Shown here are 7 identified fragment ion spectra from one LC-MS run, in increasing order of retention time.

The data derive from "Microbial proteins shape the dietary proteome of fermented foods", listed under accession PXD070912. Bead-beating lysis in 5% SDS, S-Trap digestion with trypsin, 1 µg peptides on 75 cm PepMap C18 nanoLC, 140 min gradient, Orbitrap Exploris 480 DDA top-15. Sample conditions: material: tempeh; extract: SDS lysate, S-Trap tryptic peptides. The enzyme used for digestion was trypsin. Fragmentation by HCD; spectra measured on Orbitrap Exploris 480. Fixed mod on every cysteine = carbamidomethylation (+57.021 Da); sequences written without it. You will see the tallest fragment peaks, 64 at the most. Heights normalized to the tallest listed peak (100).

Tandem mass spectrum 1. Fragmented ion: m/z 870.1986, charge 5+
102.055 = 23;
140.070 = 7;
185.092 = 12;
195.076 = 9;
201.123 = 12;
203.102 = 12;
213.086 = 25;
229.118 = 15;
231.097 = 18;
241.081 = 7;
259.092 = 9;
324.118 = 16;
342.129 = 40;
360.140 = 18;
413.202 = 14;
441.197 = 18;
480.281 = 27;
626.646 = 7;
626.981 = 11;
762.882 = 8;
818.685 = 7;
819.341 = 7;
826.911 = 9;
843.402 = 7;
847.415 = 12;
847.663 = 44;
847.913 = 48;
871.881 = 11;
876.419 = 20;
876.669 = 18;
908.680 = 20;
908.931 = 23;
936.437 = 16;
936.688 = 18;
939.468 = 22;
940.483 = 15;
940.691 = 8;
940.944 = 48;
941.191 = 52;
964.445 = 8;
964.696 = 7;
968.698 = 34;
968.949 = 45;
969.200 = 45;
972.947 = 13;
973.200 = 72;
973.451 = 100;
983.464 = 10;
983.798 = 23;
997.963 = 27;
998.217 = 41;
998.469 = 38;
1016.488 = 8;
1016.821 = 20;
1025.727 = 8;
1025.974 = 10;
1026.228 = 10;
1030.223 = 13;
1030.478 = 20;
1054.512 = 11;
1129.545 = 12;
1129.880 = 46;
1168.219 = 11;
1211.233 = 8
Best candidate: ETEVEEEDPELVTCKHQCQQPQQYTEGDKRVCLQR, probable
Modified residues: only the fixed ones; Molecular formula: C178H284N54O67S3; Error: -1.7 ppm; Bonds covered: 9 of 34
Assigned peaks:
102.055 = 23 [a1];
140.070 = 7 [?];
185.092 = 12 [?];
195.076 = 9 [?];
201.123 = 12 [?];
203.102 = 12 [a2];
213.086 = 25 [b2-H2O];
229.118 = 15 [?];
231.097 = 18 [b2];
241.081 = 7 [?];
259.092 = 9 [?];
324.118 = 16 [?];
342.129 = 40 [b3-H2O];
360.140 = 18 [b3];
413.202 = 14 [?];
441.197 = 18 [b4-H2O];
480.281 = 27 [y7(2+)];
626.646 = 7 [y15(3+)];
626.981 = 11 [y15(3+)+i];
762.882 = 8 [y12(2+)];
818.685 = 7 [?];
819.341 = 7 [?];
826.911 = 9 [y13(2+)];
843.402 = 7 [?];
847.415 = 12 [?];
847.663 = 44 [?];
847.913 = 48 [?];
871.881 = 11 [?];
876.419 = 20 [?];
876.669 = 18 [?];
908.680 = 20 [?];
908.931 = 23 [?];
936.437 = 16 [?];
936.688 = 18 [?];
939.468 = 22 [y15(2+)];
940.483 = 15 [?];
940.691 = 8 [?];
940.944 = 48 [?];
941.191 = 52 [?];
964.445 = 8 [?];
964.696 = 7 [?];
968.698 = 34 [?];
968.949 = 45 [?];
969.200 = 45 [?];
972.947 = 13 [?];
973.200 = 72 [?];
973.451 = 100 [?];
983.464 = 10 [y23(3+)];
983.798 = 23 [y23(3+)+i];
997.963 = 27 [?];
998.217 = 41 [?];
998.469 = 38 [?];
1016.488 = 8 [y24(3+)];
1016.821 = 20 [y24(3+)+i];
1025.727 = 8 [?];
1025.974 = 10 [?];
1026.228 = 10 [?];
1030.223 = 13 [?];
1030.478 = 20 [?];
1054.512 = 11 [?];
1129.545 = 12 [y27(3+)];
1129.880 = 46 [y27(3+)+i];
1168.219 = 11 [?];
1211.233 = 8 [?]

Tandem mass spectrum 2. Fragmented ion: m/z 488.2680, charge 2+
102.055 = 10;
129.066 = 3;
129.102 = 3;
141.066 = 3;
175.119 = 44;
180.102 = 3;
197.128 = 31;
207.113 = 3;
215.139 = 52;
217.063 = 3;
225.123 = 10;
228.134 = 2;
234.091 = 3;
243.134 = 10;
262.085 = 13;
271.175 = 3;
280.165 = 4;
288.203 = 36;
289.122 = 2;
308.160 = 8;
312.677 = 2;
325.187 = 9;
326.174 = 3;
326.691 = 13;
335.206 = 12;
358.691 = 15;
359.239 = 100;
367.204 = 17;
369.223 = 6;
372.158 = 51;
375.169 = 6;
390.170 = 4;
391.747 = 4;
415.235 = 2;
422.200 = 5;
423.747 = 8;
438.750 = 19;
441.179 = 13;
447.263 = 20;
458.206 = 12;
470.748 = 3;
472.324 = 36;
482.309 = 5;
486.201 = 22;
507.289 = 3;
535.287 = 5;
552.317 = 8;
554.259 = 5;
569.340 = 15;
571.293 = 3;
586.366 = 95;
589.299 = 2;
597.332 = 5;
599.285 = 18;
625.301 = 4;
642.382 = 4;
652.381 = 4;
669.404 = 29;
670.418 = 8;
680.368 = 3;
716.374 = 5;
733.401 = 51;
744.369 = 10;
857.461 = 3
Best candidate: ELM[Oxidation]NLAIR, secure
Modified residues: oxidation on M3; Molecular formula: C41H74N12O13S; Error: -0.5 ppm; Bonds covered: 7 of 7
Assigned peaks:
102.055 = 10 [a1];
129.066 = 3 [?];
129.102 = 3 [?];
141.066 = 3 [?];
175.119 = 44 [y1];
180.102 = 3 [?];
197.128 = 31 [?];
207.113 = 3 [?];
215.139 = 52 [a2];
217.063 = 3 [?];
225.123 = 10 [b2-H2O];
228.134 = 2 [NL internal];
234.091 = 3 [M[Oxidation]N-CO internal];
243.134 = 10 [b2];
262.085 = 13 [M[Oxidation]N internal];
271.175 = 3 [y2-NH3];
280.165 = 4 [?];
288.203 = 36 [y2];
289.122 = 2 [?];
308.160 = 8 [?];
312.677 = 2 [?];
325.187 = 9 [?];
326.174 = 3 [?];
326.691 = 13 [?];
335.206 = 12 [y6-CH4SO(2+)];
358.691 = 15 [y6-NH3(2+)];
359.239 = 100 [y3];
367.204 = 17 [y6(2+)];
369.223 = 6 [?];
372.158 = 51 [b3-H2O];
375.169 = 6 [LM[Oxidation]N internal];
390.170 = 4 [b3];
391.747 = 4 [y7-CH4SO(2+)];
415.235 = 2 [y7-NH3(2+)];
422.200 = 5 [?];
423.747 = 8 [y7(2+)];
438.750 = 19 [?];
441.179 = 13 [?];
447.263 = 20 [?];
458.206 = 12 [?];
470.748 = 3 [?];
472.324 = 36 [y4];
482.309 = 5 [?];
486.201 = 22 [b4-H2O];
507.289 = 3 [?];
535.287 = 5 [?];
552.317 = 8 [?];
554.259 = 5 [?];
569.340 = 15 [y5-NH3];
571.293 = 3 [?];
586.366 = 95 [y5];
589.299 = 2 [?];
597.332 = 5 [?];
599.285 = 18 [b5-H2O];
625.301 = 4 [?];
642.382 = 4 [?];
652.381 = 4 [?];
669.404 = 29 [y6-CH4SO];
670.418 = 8 [?];
680.368 = 3 [?];
716.374 = 5 [y6-NH3];
733.401 = 51 [y6];
744.369 = 10 [?];
857.461 = 3 [?]

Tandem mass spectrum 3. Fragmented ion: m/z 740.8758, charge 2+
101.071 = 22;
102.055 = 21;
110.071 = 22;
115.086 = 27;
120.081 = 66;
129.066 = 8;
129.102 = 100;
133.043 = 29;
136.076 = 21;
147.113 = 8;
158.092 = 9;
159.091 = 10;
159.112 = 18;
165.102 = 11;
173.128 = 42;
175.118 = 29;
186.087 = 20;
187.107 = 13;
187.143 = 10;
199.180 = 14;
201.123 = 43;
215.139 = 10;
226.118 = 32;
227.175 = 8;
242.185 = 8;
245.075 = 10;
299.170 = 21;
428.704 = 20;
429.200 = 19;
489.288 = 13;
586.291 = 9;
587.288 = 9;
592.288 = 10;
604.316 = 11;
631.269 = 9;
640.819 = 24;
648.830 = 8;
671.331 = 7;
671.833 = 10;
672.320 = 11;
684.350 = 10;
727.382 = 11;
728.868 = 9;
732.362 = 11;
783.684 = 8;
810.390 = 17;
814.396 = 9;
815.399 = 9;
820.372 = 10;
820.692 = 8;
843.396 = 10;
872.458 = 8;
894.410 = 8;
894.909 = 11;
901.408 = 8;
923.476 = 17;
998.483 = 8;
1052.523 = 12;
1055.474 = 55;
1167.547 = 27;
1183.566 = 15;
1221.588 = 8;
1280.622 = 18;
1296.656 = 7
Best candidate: SLLDELCNFNKK, secure
Modified residues: only the fixed ones; Molecular formula: C64H105N17O21S; Error: -1.4 ppm; Bonds covered: 6 of 11
Assigned peaks:
101.071 = 22 [?];
102.055 = 21 [imm E];
110.071 = 22 [?];
115.086 = 27 [?];
120.081 = 66 [imm F];
129.066 = 8 [?];
129.102 = 100 [y1-H2O];
133.043 = 29 [imm C(cam)];
136.076 = 21 [?];
147.113 = 8 [y1];
158.092 = 9 [?];
159.091 = 10 [?];
159.112 = 18 [?];
165.102 = 11 [?];
173.128 = 42 [a2];
175.118 = 29 [?];
186.087 = 20 [?];
187.107 = 13 [?];
187.143 = 10 [?];
199.180 = 14 [?];
201.123 = 43 [b2];
215.139 = 10 [?];
226.118 = 32 [?];
227.175 = 8 [?];
242.185 = 8 [?];
245.075 = 10 [?];
299.170 = 21 [?];
428.704 = 20 [?];
429.200 = 19 [?];
489.288 = 13 [?];
586.291 = 9 [?];
587.288 = 9 [?];
592.288 = 10 [?];
604.316 = 11 [?];
631.269 = 9 [?];
640.819 = 24 [y10(2+)];
648.830 = 8 [?];
671.331 = 7 [?];
671.833 = 10 [?];
672.320 = 11 [?];
684.350 = 10 [?];
727.382 = 11 [?];
728.868 = 9 [?];
732.362 = 11 [prec-NH3(2+)];
783.684 = 8 [?];
810.390 = 17 [y6];
814.396 = 9 [?];
815.399 = 9 [?];
820.372 = 10 [?];
820.692 = 8 [?];
843.396 = 10 [?];
872.458 = 8 [?];
894.410 = 8 [?];
894.909 = 11 [?];
901.408 = 8 [?];
923.476 = 17 [y7];
998.483 = 8 [?];
1052.523 = 12 [y8];
1055.474 = 55 [?];
1167.547 = 27 [y9];
1183.566 = 15 [?];
1221.588 = 8 [?];
1280.622 = 18 [y10];
1296.656 = 7 [?]

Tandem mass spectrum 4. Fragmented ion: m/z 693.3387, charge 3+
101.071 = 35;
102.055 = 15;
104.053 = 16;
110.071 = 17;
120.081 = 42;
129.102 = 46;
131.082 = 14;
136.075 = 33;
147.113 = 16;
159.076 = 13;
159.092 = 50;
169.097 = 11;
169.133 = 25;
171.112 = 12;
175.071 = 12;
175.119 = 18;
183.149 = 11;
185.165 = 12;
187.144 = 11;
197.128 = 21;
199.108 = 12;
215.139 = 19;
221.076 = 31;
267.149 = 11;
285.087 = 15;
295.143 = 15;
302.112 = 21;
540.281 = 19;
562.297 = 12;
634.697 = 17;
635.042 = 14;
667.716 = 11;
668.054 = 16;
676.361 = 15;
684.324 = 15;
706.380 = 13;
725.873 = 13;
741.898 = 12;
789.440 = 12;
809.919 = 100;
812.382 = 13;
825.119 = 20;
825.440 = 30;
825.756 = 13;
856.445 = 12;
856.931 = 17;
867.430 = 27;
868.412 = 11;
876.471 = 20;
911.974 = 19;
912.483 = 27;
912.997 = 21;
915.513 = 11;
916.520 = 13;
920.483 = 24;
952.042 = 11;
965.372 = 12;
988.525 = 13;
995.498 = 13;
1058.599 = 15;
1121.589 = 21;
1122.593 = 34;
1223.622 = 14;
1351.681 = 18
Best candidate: ASWDPAVQDIEDLKEFSK, probable
Modified residues: none; Molecular formula: C93H140N22O32; Error: -2.9 ppm; Bonds covered: 8 of 17
Assigned peaks:
101.071 = 35 [imm Q];
102.055 = 15 [imm E];
104.053 = 16 [?];
110.071 = 17 [?];
120.081 = 42 [imm F];
129.102 = 46 [y1-H2O];
131.082 = 14 [a2];
136.075 = 33 [?];
147.113 = 16 [y1];
159.076 = 13 [b2];
159.092 = 50 [imm W];
169.097 = 11 [?];
169.133 = 25 [?];
171.112 = 12 [?];
175.071 = 12 [?];
175.119 = 18 [?];
183.149 = 11 [?];
185.165 = 12 [?];
187.144 = 11 [?];
197.128 = 21 [?];
199.108 = 12 [?];
215.139 = 19 [?];
221.076 = 31 [?];
267.149 = 11 [?];
285.087 = 15 [?];
295.143 = 15 [?];
302.112 = 21 [?];
540.281 = 19 [?];
562.297 = 12 [?];
634.697 = 17 [?];
635.042 = 14 [?];
667.716 = 11 [?];
668.054 = 16 [?];
676.361 = 15 [?];
684.324 = 15 [?];
706.380 = 13 [?];
725.873 = 13 [y12(2+)];
741.898 = 12 [?];
789.440 = 12 [?];
809.919 = 100 [y14(2+)];
812.382 = 13 [?];
825.119 = 20 [?];
825.440 = 30 [?];
825.756 = 13 [?];
856.445 = 12 [?];
856.931 = 17 [?];
867.430 = 27 [y15(2+)];
868.412 = 11 [?];
876.471 = 20 [?];
911.974 = 19 [?];
912.483 = 27 [?];
912.997 = 21 [?];
915.513 = 11 [?];
916.520 = 13 [?];
920.483 = 24 [?];
952.042 = 11 [?];
965.372 = 12 [?];
988.525 = 13 [?];
995.498 = 13 [y8];
1058.599 = 15 [?];
1121.589 = 21 [?];
1122.593 = 34 [?];
1223.622 = 14 [y10];
1351.681 = 18 [y11]

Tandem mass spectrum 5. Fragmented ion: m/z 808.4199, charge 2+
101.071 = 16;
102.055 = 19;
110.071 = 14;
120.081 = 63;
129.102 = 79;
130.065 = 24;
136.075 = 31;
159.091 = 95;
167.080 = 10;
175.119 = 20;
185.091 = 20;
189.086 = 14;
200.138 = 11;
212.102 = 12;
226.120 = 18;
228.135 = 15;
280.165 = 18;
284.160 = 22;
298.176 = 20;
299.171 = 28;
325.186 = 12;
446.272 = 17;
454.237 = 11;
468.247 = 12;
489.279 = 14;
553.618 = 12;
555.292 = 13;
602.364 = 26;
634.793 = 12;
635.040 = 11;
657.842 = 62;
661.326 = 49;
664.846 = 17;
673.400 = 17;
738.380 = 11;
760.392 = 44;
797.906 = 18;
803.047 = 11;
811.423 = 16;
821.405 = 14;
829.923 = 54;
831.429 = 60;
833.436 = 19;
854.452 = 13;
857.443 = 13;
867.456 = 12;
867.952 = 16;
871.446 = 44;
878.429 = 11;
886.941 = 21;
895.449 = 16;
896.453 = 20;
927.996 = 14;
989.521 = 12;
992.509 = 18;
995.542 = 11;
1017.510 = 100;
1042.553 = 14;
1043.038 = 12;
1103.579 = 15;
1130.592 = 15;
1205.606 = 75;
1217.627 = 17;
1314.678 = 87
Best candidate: TSIPSIWAVGDVTNR, probable
Modified residues: none; Molecular formula: C71H114N20O23; Error: -7.0 ppm; Bonds covered: 10 of 14
Assigned peaks:
101.071 = 16 [?];
102.055 = 19 [?];
110.071 = 14 [?];
120.081 = 63 [?];
129.102 = 79 [?];
130.065 = 24 [?];
136.075 = 31 [?];
159.091 = 95 [imm W];
167.080 = 10 [?];
175.119 = 20 [y1];
185.091 = 20 [?];
189.086 = 14 [b2];
200.138 = 11 [?];
212.102 = 12 [?];
226.120 = 18 [?];
228.135 = 15 [?];
280.165 = 18 [SIP-H2O internal];
284.160 = 22 [b3-H2O];
298.176 = 20 [SIP internal];
299.171 = 28 [?];
325.186 = 12 [?];
446.272 = 17 [?];
454.237 = 11 [?];
468.247 = 12 [b5-H2O];
489.279 = 14 [y4];
553.618 = 12 [?];
555.292 = 13 [PSIWA internal];
602.364 = 26 [?];
634.793 = 12 [?];
635.040 = 11 [?];
657.842 = 62 [y12(2+)];
661.326 = 49 [y6];
664.846 = 17 [?];
673.400 = 17 [?];
738.380 = 11 [?];
760.392 = 44 [y7];
797.906 = 18 [?];
803.047 = 11 [?];
811.423 = 16 [?];
821.405 = 14 [?];
829.923 = 54 [?];
831.429 = 60 [y8];
833.436 = 19 [?];
854.452 = 13 [?];
857.443 = 13 [?];
867.456 = 12 [?];
867.952 = 16 [?];
871.446 = 44 [?];
878.429 = 11 [?];
886.941 = 21 [?];
895.449 = 16 [?];
896.453 = 20 [?];
927.996 = 14 [?];
989.521 = 12 [?];
992.509 = 18 [?];
995.542 = 11 [?];
1017.510 = 100 [y9];
1042.553 = 14 [?];
1043.038 = 12 [?];
1103.579 = 15 [?];
1130.592 = 15 [y10];
1205.606 = 75 [?];
1217.627 = 17 [y11];
1314.678 = 87 [y12]
Further peaks fit a co-eluting peptide: LNALKPDNRIESEGGFIETWNPNNKPFQCAGVALSR (5+), giving 228.135 is b2 | 299.171 is b3 | 446.272 is y4 | 602.364 is y6 | 673.400 is y7 | 1205.606 is y11

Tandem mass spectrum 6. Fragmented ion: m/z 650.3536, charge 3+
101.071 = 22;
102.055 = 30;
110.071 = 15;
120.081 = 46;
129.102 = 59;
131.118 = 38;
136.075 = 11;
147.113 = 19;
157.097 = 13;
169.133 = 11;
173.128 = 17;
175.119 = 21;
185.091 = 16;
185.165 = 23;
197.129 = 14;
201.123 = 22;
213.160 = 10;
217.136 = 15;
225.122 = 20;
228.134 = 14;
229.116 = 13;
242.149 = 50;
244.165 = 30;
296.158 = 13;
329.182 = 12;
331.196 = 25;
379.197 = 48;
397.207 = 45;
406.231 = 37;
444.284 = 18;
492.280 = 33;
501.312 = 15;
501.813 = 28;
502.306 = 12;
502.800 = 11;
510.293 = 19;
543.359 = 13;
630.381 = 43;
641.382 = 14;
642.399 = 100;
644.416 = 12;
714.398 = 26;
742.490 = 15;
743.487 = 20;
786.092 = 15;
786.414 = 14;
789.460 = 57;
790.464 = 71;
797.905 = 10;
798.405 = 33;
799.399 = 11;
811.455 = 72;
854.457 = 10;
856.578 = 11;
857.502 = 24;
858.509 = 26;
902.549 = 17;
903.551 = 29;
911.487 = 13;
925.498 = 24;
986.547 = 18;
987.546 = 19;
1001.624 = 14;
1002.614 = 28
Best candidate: VLQNDIDLLNPPVELEK, probable
Modified residues: none; Molecular formula: C87H145N21O29; Error: -6.5 ppm; Bonds covered: 7 of 16
Assigned peaks:
101.071 = 22 [imm Q];
102.055 = 30 [imm E];
110.071 = 15 [?];
120.081 = 46 [?];
129.102 = 59 [y1-H2O];
131.118 = 38 [?];
136.075 = 11 [?];
147.113 = 19 [y1];
157.097 = 13 [?];
169.133 = 11 [?];
173.128 = 17 [?];
175.119 = 21 [?];
185.091 = 16 [?];
185.165 = 23 [a2];
197.129 = 14 [?];
201.123 = 22 [?];
213.160 = 10 [b2];
217.136 = 15 [?];
225.122 = 20 [?];
228.134 = 14 [?];
229.116 = 13 [?];
242.149 = 50 [?];
244.165 = 30 [?];
296.158 = 13 [?];
329.182 = 12 [?];
331.196 = 25 [?];
379.197 = 48 [?];
397.207 = 45 [?];
406.231 = 37 [y7(2+)];
444.284 = 18 [?];
492.280 = 33 [?];
501.312 = 15 [?];
501.813 = 28 [?];
502.306 = 12 [?];
502.800 = 11 [?];
510.293 = 19 [?];
543.359 = 13 [?];
630.381 = 43 [?];
641.382 = 14 [?];
642.399 = 100 [?];
644.416 = 12 [?];
714.398 = 26 [y6];
742.490 = 15 [?];
743.487 = 20 [?];
786.092 = 15 [?];
786.414 = 14 [?];
789.460 = 57 [?];
790.464 = 71 [?];
797.905 = 10 [?];
798.405 = 33 [b7];
799.399 = 11 [?];
811.455 = 72 [y7];
854.457 = 10 [?];
856.578 = 11 [?];
857.502 = 24 [?];
858.509 = 26 [?];
902.549 = 17 [?];
903.551 = 29 [?];
911.487 = 13 [b8];
925.498 = 24 [y8];
986.547 = 18 [?];
987.546 = 19 [?];
1001.624 = 14 [?];
1002.614 = 28 [?]
Further peaks fit a co-eluting peptide: LQSPDDERKQIVTVEGGLSVISPK (4+), giving 242.149 is b2 | 244.165 is y2 | 329.182 is b3 | 331.196 is y3 | 444.284 is y4 | 630.381 is y6 | 986.547 is y10

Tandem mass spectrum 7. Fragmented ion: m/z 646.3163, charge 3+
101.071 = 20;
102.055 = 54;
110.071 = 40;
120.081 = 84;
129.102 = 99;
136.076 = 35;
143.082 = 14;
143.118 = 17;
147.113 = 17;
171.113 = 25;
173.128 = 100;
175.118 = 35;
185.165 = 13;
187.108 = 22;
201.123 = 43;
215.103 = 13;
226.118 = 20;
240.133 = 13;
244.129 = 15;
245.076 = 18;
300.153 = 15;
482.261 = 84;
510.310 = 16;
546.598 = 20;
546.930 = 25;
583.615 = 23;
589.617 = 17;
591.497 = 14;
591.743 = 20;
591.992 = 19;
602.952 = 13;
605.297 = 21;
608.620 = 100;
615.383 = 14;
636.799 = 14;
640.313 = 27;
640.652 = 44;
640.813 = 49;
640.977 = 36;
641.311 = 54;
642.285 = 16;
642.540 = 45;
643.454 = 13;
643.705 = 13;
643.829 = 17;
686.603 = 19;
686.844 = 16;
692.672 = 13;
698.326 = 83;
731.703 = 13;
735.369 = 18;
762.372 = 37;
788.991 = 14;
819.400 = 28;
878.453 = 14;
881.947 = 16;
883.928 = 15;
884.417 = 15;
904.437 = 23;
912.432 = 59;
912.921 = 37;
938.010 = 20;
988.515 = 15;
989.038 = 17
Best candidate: IGENKDAMDGWFRLER, secure
Modified residues: none; Molecular formula: C84H129N25O26S; Error: +0.5 ppm; Bonds covered: 9 of 15
Assigned peaks:
101.071 = 20 [?];
102.055 = 54 [imm E];
110.071 = 40 [?];
120.081 = 84 [imm F];
129.102 = 99 [?];
136.076 = 35 [?];
143.082 = 14 [?];
143.118 = 17 [a2];
147.113 = 17 [?];
171.113 = 25 [b2];
173.128 = 100 [?];
175.118 = 35 [y1];
185.165 = 13 [?];
187.108 = 22 [?];
201.123 = 43 [?];
215.103 = 13 [?];
226.118 = 20 [?];
240.133 = 13 [?];
244.129 = 15 [?];
245.076 = 18 [?];
300.153 = 15 [b3];
482.261 = 84 [y7(2+)];
510.310 = 16 [?];
546.598 = 20 [y13(3+)];
546.930 = 25 [y13(3+)+i];
583.615 = 23 [?];
589.617 = 17 [y14(3+)];
591.497 = 14 [?];
591.743 = 20 [?];
591.992 = 19 [?];
602.952 = 13 [?];
605.297 = 21 [y9(2+)];
608.620 = 100 [y15(3+)];
615.383 = 14 [?];
636.799 = 14 [?];
640.313 = 27 [prec-H2O(3+)];
640.652 = 44 [prec-NH3(3+)];
640.813 = 49 [y10(2+)];
640.977 = 36 [?];
641.311 = 54 [y10(2+)+i];
642.285 = 16 [?];
642.540 = 45 [?];
643.454 = 13 [?];
643.705 = 13 [?];
643.829 = 17 [?];
686.603 = 19 [?];
686.844 = 16 [?];
692.672 = 13 [?];
698.326 = 83 [y11(2+)];
731.703 = 13 [?];
735.369 = 18 [?];
762.372 = 37 [y12(2+)];
788.991 = 14 [?];
819.400 = 28 [y13(2+)];
878.453 = 14 [?];
881.947 = 16 [?];
883.928 = 15 [y14(2+)];
884.417 = 15 [?];
904.437 = 23 [?];
912.432 = 59 [y15(2+)];
912.921 = 37 [?];
938.010 = 20 [?];
988.515 = 15 [?];
989.038 = 17 [?]